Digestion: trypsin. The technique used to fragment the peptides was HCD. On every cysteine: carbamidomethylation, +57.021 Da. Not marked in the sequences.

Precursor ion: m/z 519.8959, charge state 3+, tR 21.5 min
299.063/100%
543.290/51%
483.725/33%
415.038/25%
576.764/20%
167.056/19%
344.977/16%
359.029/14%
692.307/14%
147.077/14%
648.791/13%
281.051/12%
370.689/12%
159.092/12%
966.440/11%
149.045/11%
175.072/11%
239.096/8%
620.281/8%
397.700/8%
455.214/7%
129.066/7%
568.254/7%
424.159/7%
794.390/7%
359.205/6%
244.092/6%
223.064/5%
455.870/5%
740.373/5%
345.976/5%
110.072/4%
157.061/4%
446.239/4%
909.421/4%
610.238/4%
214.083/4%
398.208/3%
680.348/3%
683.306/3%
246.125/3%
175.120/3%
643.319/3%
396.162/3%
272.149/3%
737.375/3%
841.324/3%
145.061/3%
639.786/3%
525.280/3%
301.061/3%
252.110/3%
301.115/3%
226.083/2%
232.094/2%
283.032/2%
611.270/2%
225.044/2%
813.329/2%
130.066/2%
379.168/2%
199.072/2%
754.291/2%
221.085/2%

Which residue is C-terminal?
That is arginine (R).

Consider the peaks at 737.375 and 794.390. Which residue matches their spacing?
Gap: 57.015 | Match: glycine (G) | Residue mass: 57.021

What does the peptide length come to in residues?
A total of 16 residues.

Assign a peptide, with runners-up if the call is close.
SSSGSWGN[+0.9840]GGHPSPSR
Confidence: 99%
Could also be: -

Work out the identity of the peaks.
543.290 = y_5, 483.725 = y_10 2+, 576.764 = y_11 2+, 692.307 = y_14 2+, 147.077 = a_2, 648.791 = y_13 2+, 159.092 = immonium W, 966.440 = y_10, 175.072 = b_2, 620.281 = y_12 2+, 397.700 = y_8 2+, 455.214 = y_9 2+, 568.254 = y_11-NH3 2+, 794.390 = y_8, 359.205 = y_3, 244.092 = b_3-H2O, 110.072 = immonium H, 157.061 = b_2-H2O, 446.239 = y_4, 909.421 = y_9, 214.083 = SSG-H2O internal, 680.348 = y_6, 683.306 = y_14-H2O 2+, 175.120 = y_1, 272.149 = y_5 2+, 737.375 = y_7, 145.061 = SG internal, 639.786 = y_13-H2O 2+, 525.280 = y_5-H2O, 252.110 = GGH internal, 301.115 = b_4-H2O, 232.094 = SSG internal, 611.270 = y_12-H2O 2+

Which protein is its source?
Transcription factor 4 (TCF4, P15884), residues 54 to 69.

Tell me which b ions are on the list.
b2.

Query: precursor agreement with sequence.
The theoretical value, m/z 519.8941, yields a relative error of +3.5 ppm.

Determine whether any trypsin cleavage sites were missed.
Zero.